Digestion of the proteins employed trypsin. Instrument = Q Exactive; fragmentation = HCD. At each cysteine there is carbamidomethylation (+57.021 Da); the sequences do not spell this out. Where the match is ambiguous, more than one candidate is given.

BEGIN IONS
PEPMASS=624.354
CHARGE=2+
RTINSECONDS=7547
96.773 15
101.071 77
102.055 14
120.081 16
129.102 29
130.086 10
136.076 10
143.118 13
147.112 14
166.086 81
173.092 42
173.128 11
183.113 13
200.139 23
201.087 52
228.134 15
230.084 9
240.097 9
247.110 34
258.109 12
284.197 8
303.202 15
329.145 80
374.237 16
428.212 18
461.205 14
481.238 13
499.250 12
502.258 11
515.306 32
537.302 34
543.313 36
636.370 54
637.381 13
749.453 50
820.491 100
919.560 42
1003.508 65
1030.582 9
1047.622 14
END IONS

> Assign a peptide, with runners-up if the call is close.
AEQVAIVYAGVK (99%)

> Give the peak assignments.
101.071 Q immonium, 102.055 E immonium, 129.102 y1-18, 130.086 y1-17, 136.076 Y immonium, 147.112 y1, 173.092 a2, 200.139 int QV-28, 201.087 b2, 228.134 int QV, 240.097 int EQ-18, 258.109 int EQ, 284.197 int VAI, 303.202 y3, 329.145 b3, 374.237 y4, 428.212 b4, 481.238 b5-18, 499.250 b5, 537.302 y5, 636.370 y6, 749.453 y7, 820.491 y8, 919.560 y9, 1030.582 y10-17, 1047.622 y10

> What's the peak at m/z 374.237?
m/z 374.237 corresponds to y4, i.e. the last 4 residues (AGVK), charge 1+.

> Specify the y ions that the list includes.
y1, y3, y4, y5, y6, y7, y8, y9 and y10.